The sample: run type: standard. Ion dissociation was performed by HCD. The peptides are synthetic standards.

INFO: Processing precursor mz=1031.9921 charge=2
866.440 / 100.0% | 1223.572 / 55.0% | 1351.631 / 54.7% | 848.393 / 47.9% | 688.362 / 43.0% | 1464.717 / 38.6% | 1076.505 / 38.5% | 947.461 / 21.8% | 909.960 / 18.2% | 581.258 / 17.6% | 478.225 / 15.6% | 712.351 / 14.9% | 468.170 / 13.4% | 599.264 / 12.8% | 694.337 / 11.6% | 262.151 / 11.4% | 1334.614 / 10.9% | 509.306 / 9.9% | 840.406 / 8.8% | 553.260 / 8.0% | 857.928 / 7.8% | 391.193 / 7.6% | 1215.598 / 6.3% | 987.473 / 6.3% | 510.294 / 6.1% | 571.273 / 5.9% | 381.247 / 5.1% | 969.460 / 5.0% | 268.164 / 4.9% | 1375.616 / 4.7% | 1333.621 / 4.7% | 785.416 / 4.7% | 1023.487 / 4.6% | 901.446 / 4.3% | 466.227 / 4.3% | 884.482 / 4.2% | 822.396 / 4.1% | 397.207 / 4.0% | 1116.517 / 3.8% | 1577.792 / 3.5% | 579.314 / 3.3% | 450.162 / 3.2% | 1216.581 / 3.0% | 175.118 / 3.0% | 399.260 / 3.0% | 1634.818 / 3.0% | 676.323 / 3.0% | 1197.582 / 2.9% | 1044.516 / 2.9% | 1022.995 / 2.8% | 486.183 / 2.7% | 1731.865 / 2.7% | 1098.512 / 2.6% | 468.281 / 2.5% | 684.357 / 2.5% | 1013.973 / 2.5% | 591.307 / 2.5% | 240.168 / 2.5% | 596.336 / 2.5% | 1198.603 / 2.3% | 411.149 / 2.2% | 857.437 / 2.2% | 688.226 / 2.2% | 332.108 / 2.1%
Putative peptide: EDSPGLLQFEVC(cam)PLSESR, 0.99
Modified residues: carbamidomethylation on C12
Elemental formula: C88H139N23O32S
Neutral mass: 2061.970 Da
Stretches of unproven order: E1-D2
What each peak is: 866.440 -> y15(2+) | 1223.572 -> y10 | 1351.631 -> y11 | 848.393 -> y7 | 688.362 -> y6 | 1464.717 -> y12 | 1076.505 -> y9 | 947.461 -> y8 | 909.960 -> y16(2+) | 581.258 -> b6-18 | 478.225 -> y4 | 712.351 -> b7 | 468.170 -> b5-18 | 599.264 -> b6 | 694.337 -> b7-18 | 262.151 -> y2 | 1334.614 -> y11-17 | 509.306 -> PGLLQ internal | 840.406 -> b8 | 857.928 -> y15-17(2+) | 391.193 -> y3 | 1215.598 -> b11 | 987.473 -> b9 | 571.273 -> a6 | 381.247 -> PGLL internal | 969.460 -> b9-18 | 268.164 -> PGL internal | 1375.616 -> b12 | 1333.621 -> y11-18 | 1023.487 -> p-17(2+) | 901.446 -> y16-17(2+) | 822.396 -> b8-18 | 1116.517 -> b10 | 1577.792 -> y13 | 175.118 -> y1 | 1634.818 -> y14 | 676.323 -> y11(2+) | 1197.582 -> b11-18 | 1022.995 -> p-18(2+) | 486.183 -> b5 | 1731.865 -> y15 | 1098.512 -> b10-18 | 684.357 -> a7 | 591.307 -> y5 | 411.149 -> b4-18 | 857.437 -> y15-18(2+) | 332.108 -> b3